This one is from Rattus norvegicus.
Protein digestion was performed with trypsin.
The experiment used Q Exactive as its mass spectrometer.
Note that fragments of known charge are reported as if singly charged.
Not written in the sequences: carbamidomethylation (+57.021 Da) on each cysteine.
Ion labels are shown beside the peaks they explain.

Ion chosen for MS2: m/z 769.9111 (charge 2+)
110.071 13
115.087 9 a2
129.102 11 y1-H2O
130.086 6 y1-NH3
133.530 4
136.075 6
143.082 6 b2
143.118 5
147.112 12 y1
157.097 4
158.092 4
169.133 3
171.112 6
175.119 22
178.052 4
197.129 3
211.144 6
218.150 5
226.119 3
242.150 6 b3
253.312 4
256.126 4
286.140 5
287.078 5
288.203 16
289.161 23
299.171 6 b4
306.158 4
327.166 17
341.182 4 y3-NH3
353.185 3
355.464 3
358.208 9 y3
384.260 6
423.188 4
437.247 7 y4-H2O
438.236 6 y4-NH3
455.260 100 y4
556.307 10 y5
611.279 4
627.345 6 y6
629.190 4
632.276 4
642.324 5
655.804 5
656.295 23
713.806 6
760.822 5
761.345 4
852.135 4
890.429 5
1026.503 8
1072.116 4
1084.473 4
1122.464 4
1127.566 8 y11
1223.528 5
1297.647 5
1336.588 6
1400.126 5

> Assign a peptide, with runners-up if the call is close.
* AAVGLTGNDIATPPNK (0.99)

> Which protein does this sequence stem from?
Microtubule-associated protein 4 (Map4, Q5M7W5), residues 648 to 663.

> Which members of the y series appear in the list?
y1, y3, y4, y5, y6 and y11.

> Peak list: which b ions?
b2, b3 and b4.